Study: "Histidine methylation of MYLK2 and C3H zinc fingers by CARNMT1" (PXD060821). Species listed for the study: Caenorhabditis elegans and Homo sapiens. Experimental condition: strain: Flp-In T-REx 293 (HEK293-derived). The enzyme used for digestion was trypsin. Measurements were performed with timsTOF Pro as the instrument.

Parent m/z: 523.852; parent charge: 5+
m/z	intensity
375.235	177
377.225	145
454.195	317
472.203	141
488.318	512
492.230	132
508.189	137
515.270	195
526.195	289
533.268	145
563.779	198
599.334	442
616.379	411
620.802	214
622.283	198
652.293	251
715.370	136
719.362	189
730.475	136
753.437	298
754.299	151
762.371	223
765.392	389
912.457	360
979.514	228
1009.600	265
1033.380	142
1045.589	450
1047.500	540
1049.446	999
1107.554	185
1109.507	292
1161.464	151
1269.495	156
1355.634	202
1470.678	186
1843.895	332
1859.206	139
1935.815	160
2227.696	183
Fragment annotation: 375.235: y3, 488.318: y4, 616.379: y5, 753.437: y6, 377.225: y6²⁺, 620.802: y10²⁺, 1843.895: y15, 472.203: b4, 1047.500: b8, 1107.554: y9-H2O, 454.195: b4-H2O, 622.283: b10-H2O²⁺
Match: [+42.0106]-ADKDYHFKVDNDENEHQLSLR 40%; else other 60%
Observed mass: 2614.224 Da